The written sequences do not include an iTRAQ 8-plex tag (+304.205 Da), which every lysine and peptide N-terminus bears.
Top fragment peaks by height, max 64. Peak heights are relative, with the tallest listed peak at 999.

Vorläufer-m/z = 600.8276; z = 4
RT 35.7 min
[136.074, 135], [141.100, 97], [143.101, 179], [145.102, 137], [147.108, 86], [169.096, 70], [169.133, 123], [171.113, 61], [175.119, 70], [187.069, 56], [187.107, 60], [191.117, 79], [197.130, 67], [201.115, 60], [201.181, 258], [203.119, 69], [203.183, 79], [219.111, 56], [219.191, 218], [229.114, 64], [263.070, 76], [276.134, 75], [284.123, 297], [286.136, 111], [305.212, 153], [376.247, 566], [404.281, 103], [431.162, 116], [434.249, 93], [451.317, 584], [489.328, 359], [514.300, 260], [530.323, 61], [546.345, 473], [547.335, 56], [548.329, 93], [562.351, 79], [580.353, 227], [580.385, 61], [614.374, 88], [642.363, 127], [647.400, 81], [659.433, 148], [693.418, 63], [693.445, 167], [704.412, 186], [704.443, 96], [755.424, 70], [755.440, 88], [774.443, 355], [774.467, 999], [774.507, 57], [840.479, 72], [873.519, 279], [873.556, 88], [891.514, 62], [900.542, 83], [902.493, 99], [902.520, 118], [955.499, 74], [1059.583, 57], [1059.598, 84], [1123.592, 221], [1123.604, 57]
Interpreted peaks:
ion	m/z
y1 +K	451.317
y2 +E	580.353
y3 +L	693.445
y4 +M[Oxidation]	840.479
y5 +D	955.499
y7 +PA	1123.592
b1 +A	376.247
b2 +I	489.328
b3 +G	546.345
b4 +I	659.433
b5 +D	774.467
b6 +V	873.519
y2-H2O	562.351
y7-CH4SO	1059.583
internal PA-CO	141.100
internal PA	169.096
internal IG	171.113
internal GE	187.069
internal FA-CO	191.117
internal FA	219.111
internal FAG	276.134
internal GEP	284.123
internal GID	286.136
tag ion	305.212
Sequence: AIGIDVFAGEPADM[Oxidation]LEK
Match confidence: very high
Lower-ranked matches: -
PTMs: oxidation on M14
Chemical formula: C93[13C]14H174N24[15N]2O33S
Mass error: -2.3 ppm
Explained intensity: 55%
Bonds covered: 12 of 16
Protein match: Thermosome subunit (TEU_07875, A0A097QUV3)
Location: 476-492
Order not shown by the fragments: F7-E10, P11-A12

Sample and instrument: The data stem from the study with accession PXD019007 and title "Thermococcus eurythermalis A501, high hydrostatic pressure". The analysed material came from Thermococcus eurythermalis. Conditions of this sample: strain: A501; material: cells; medium: Thermococcales rich medium; genome: CP008887-CP008888. Proteins were subjected to digestion with trypsin. The instrument used was TripleTOF 5600.